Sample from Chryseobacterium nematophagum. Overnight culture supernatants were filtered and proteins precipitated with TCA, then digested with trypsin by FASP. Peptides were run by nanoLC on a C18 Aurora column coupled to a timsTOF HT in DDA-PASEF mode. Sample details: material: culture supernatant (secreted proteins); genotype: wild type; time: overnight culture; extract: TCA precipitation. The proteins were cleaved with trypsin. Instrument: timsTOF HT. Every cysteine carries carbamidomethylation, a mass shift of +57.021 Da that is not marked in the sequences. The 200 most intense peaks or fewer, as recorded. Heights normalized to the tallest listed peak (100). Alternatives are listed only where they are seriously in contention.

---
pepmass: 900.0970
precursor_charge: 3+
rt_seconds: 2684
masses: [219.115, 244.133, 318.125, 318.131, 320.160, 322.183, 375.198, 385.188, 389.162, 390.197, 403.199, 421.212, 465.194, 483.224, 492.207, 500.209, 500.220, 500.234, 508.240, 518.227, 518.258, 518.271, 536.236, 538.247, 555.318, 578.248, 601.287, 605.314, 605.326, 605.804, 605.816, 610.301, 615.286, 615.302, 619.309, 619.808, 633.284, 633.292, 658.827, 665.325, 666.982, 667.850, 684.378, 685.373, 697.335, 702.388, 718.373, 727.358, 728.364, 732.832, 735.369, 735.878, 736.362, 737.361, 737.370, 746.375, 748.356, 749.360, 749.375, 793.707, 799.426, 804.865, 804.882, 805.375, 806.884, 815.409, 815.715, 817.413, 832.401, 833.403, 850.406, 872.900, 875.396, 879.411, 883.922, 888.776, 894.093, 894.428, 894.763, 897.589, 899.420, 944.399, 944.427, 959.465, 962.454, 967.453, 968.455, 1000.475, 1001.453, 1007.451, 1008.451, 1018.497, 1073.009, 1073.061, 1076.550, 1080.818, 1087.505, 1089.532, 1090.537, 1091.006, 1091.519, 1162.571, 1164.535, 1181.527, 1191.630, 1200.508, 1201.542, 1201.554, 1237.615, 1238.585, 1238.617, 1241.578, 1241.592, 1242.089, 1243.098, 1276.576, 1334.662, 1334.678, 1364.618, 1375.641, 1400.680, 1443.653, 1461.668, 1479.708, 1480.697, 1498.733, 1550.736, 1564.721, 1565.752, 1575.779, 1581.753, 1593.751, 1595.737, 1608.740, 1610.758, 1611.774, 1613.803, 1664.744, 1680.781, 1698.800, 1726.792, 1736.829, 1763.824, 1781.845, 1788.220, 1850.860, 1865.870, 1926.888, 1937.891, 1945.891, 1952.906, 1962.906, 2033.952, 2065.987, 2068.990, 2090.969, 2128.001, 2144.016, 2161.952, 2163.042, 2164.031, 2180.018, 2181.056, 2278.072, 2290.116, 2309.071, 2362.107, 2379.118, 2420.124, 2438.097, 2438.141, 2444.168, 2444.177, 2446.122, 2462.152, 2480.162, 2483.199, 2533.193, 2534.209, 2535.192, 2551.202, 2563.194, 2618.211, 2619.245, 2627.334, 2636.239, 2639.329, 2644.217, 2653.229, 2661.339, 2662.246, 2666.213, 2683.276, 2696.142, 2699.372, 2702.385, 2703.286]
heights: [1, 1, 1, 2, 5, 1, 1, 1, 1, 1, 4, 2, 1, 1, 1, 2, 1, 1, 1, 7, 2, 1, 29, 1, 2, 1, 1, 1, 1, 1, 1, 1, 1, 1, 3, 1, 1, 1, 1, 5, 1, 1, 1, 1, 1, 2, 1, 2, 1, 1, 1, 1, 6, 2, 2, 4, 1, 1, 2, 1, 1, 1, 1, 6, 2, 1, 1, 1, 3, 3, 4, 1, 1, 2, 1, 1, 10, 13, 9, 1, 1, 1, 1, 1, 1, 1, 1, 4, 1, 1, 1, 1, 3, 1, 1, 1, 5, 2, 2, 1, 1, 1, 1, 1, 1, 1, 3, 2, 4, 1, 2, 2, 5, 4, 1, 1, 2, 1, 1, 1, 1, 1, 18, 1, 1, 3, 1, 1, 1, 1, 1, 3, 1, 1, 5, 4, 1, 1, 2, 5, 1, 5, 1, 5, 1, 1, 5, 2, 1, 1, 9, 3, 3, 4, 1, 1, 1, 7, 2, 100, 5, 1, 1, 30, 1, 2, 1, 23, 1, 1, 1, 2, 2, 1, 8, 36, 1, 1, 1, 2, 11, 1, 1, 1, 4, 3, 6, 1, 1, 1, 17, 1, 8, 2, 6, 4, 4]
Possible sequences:
1. FATTDPLSEKFPYNSTYAFQENK: 99%
Mods: none; Monoisotopic mass: 2697.2599 Da; Cleavages seen: 21 of 22; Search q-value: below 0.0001; Measured neutral mass: 2697.269 Da
Fragment assignments:
mz,ion
390.197,y3
518.258,y4
665.325,y5
736.362,y6
1000.475,y8
1087.505,y9
1201.554,y10
1364.618,y11
1461.668,y12
1608.740,y13
804.865,y13++
1736.829,y14
1865.870,y15
1952.906,y16
2065.987,y17
2163.042,y18
2278.072,y19
2379.118,y20
793.707,y20+++
2480.162,y21
2551.202,y22
219.115,b2
320.160,b3
421.212,b4
536.236,b5
633.292,b6
746.375,b7
962.454,b9
1237.615,b11
619.309,b11++
1334.662,b12
749.375,b13++
1698.800,b15
1962.906,b17
2033.952,b18
1091.006,b19++
2309.071,b20
2438.097,b21
1276.576,b22++
244.133,y2-NH3
1443.653,y12-H2O
1073.009,y18-H2O++
2362.107,y20-NH3
2462.152,y21-H2O
2533.193,y22-H2O
403.199,b4-H2O
518.227,b5-H2O
944.427,b9-H2O
610.301,b11-H2O++
658.827,b12-H2O++
1479.708,b13-H2O
1593.751,b14-H2O
1680.781,b15-H2O
1781.845,b16-H2O
1945.891,b17-NH3
2420.124,b21-H2O
508.240,a5
718.373,a7
894.093,precursor-H2O+++
318.131,TTD internal
483.224,TYAF internal
555.318,PLSEK internal
702.388,PLSEKF internal
619.808,b11++ M+1
737.361,y6 M+1
737.370,y6 M+1
894.428,precursor-H2O+++ M+1
894.763,precursor-H2O+++ M+2
1238.617,b11 M+1
2164.031,y18 M+1
2534.209,y22-H2O M+1
2535.192,y22-H2O M+2